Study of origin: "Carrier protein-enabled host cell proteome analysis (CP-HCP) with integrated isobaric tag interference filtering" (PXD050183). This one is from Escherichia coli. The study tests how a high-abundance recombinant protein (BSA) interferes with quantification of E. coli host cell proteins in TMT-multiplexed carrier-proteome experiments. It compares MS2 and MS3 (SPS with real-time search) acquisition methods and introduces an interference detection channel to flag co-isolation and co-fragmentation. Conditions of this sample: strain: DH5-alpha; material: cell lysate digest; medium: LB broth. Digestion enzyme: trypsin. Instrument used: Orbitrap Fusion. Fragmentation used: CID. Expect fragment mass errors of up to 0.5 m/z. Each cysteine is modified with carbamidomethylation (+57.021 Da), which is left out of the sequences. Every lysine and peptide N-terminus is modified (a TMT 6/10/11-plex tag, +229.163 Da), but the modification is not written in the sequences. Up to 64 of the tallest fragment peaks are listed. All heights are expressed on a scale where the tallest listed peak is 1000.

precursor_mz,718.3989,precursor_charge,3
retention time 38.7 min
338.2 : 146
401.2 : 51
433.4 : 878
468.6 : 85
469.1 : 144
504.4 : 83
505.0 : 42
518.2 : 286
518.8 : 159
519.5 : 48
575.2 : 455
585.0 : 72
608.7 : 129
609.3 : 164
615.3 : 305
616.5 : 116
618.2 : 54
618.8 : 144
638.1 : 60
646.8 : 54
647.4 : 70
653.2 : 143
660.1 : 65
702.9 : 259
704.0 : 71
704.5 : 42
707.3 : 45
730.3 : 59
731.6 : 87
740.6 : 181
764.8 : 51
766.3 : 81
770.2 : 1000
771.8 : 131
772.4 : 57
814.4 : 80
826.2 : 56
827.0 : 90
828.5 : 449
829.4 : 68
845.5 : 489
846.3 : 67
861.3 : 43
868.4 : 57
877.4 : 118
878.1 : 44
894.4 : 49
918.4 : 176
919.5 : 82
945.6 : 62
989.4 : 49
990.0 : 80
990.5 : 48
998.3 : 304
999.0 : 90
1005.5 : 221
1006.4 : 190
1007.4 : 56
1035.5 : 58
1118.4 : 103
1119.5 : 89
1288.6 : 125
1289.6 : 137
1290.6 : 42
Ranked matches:
  KYDAVISGMDITPER, 99%
PTMs: only the fixed ones
Formula: C89[13C]8H159N21[15N]2O29S
Calculated mass: 2152.1604 Da
Precursor error: +6.7 ppm
Share of listed intensity explained: 50%
Bonds covered: 10 of 14
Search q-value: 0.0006
Source protein: ABC transporter arginine-binding protein 1 (artJ, P30860)
Species: Escherichia coli
Peak annotations: 401.2 y3 | 615.3 y5 | 730.3 y6 | 861.3 y7 | 918.4 y8 | 1005.5 y9 | 1118.4 y10 | 1288.6 y12 | 433.4 b3++ | 469.1 b4++ | 1035.5 b5 | 518.2 b5++ | 575.2 b6++ | 618.8 b7++ | 646.8 b8++ | 770.2 b10++ | 877.4 b12++ | 990.0 b14++ | 609.3 y11++ or b7-H2O++ | 616.5 y5 isotope | 1119.5 y10 isotope